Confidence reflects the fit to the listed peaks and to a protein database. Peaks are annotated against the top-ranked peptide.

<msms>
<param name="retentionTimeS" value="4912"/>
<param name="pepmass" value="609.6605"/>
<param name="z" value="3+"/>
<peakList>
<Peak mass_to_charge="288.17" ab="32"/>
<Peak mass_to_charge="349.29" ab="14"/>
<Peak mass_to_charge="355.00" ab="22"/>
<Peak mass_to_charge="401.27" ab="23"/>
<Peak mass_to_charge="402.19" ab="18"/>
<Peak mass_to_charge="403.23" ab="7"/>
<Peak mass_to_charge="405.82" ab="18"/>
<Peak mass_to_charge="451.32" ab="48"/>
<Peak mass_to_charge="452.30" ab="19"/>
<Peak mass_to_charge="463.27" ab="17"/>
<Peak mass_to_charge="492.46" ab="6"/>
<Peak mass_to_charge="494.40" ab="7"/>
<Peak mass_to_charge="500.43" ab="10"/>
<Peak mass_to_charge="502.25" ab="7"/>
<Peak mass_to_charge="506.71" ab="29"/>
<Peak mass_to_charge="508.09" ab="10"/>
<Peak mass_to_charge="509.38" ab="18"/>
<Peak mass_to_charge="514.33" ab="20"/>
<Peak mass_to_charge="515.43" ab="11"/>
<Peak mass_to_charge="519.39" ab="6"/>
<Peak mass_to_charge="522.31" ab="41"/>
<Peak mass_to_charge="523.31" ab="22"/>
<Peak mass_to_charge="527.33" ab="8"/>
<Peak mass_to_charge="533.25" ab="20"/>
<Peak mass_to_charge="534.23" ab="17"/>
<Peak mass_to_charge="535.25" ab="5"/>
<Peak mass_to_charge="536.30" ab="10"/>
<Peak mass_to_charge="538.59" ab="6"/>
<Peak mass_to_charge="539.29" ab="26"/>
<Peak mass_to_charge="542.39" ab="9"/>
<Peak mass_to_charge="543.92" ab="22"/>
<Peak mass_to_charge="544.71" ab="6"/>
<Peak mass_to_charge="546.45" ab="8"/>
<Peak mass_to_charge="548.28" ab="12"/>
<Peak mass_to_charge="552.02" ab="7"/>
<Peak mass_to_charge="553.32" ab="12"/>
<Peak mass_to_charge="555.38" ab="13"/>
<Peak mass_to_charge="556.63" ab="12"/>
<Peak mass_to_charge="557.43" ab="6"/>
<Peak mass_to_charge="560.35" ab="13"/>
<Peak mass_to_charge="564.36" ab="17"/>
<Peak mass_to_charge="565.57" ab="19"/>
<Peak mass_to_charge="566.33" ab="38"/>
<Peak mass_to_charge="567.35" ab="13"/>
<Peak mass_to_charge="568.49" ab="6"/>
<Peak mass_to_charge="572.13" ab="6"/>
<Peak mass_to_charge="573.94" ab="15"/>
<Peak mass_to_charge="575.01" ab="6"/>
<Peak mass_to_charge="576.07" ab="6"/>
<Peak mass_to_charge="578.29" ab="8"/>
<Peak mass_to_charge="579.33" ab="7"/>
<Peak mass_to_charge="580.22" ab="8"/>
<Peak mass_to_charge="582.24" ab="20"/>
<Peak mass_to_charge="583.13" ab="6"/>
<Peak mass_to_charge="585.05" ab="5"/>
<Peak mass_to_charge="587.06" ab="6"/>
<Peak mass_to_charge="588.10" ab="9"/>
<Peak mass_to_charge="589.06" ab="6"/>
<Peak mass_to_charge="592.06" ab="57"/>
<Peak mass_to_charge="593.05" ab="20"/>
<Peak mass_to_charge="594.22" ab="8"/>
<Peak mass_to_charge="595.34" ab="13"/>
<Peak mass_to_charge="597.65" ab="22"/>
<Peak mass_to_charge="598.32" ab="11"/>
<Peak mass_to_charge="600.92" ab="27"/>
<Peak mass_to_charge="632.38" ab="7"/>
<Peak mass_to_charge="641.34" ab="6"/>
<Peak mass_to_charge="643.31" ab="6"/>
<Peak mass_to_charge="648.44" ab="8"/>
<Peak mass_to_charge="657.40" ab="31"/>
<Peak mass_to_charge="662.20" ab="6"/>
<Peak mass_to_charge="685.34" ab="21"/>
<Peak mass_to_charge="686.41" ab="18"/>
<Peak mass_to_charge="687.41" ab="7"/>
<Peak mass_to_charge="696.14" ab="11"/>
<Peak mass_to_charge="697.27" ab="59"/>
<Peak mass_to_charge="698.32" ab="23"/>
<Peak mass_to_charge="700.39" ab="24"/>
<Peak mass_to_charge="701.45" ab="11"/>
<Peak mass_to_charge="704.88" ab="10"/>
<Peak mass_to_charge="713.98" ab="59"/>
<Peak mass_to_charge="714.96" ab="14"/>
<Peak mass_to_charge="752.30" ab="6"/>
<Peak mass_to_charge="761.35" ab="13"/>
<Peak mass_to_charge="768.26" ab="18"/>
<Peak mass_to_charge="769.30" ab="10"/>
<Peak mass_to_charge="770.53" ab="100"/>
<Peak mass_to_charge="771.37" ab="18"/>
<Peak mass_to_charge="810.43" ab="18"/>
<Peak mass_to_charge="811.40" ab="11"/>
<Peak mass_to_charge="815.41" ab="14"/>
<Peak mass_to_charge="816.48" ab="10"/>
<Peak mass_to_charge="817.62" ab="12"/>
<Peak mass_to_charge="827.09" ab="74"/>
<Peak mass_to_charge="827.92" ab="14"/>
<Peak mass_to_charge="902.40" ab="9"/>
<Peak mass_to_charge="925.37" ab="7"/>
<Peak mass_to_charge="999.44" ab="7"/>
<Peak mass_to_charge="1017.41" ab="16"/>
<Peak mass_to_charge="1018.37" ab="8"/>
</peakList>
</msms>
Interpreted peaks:
y2 +IR	288.17
y3 +L	401.27
y4 +L	514.33
y5 +E	643.31
y6 +G	700.39
y7 +N[Deamidated]	815.41
y8 +S	902.40
y9 +D	1017.41
y9++	509.38
b2 +[TMTpro]-NF	566.33
b3 +M	697.27
b4 +L	810.43
b5 +D	925.37
b6++ +S	506.71
b7++ +N[Deamidated]	564.36
b9++ +GE	657.40
b10++ +L	713.98
b11++ +L	770.53
b12++ +I	827.09
y9-H2O	999.44
b2-H2O	548.28
y12++ or b10-H2O++	704.88
b2 isotope	567.35
b3 isotope	698.32
y6 isotope	701.45
b4 isotope	811.40
y9 isotope	1018.37
Hits:
- [TMTpro]-NFMLDSN[Deamidated]GELLIR: high, 98%
Calculated mass: 1825.9569 Da
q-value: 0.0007
Measured neutral mass: 1825.960 Da
Order not shown by the fragments: N1-F2

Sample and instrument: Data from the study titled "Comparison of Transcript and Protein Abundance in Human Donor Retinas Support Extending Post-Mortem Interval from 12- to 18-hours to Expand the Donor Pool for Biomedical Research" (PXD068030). The sample under study is from Homo sapiens. Sample details: material: retina (macular punch inferior to fovea); mixed in multiplex: post-mortem interval 12 h and 18 h, 7 donors; fraction: high pH fraction 25% acetonitrile. Proteolysis was carried out with trypsin. Run on Orbitrap Eclipse, fragmented with CID. MS2 resolution: low (0.5 m/z tolerance).